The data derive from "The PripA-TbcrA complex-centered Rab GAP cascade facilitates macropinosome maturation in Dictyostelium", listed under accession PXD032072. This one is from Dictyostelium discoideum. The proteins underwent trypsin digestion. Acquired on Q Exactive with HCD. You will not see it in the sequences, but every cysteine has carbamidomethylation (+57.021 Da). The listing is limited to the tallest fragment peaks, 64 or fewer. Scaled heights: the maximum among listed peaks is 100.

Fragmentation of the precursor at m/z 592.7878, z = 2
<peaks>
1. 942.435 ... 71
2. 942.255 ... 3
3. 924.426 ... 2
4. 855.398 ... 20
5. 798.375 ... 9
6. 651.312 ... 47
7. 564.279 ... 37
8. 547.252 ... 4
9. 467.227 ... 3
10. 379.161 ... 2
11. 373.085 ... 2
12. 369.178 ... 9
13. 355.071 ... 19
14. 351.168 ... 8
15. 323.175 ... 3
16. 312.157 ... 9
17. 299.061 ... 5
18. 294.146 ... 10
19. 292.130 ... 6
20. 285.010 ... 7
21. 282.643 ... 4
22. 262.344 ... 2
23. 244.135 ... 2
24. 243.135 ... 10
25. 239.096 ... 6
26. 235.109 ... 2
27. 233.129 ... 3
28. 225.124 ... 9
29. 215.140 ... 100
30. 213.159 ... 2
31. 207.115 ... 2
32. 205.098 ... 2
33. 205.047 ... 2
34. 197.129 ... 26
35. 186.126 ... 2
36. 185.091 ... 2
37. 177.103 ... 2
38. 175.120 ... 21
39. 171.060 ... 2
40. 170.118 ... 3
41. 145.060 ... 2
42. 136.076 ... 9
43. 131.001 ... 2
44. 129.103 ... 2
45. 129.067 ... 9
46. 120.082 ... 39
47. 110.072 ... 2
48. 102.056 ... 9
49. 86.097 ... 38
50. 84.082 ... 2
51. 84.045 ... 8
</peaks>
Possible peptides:
1. EISGFSPYER 0.99
PTMs: none
Calculated mass: 1183.5510 Da
Error: +8.5 ppm
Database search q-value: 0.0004
From protein: Large ribosomal subunit protein eL36 (rpl36, Q55AQ9)
Measured neutral mass: 1183.561 Da
Fragment ions:
215.140 a2
942.435 y8
651.312 y5
120.082 immonium F
86.097 immonium L/I
564.279 y4
175.120 y1
855.398 y7
243.135 b2
798.375 y6
136.076 immonium Y
102.056 a1
225.124 b2-H2O
312.157 b3-H2O
369.178 b4-H2O
84.045 immonium E-H2O
292.130 SGF internal
547.252 y4-NH3
467.227 y3
924.426 y8-H2O
145.060 SG internal
379.161 SGFS internal
235.109 FS internal
205.098 GF internal
177.103 GF-CO internal
207.115 FS-CO internal
185.091 SP internal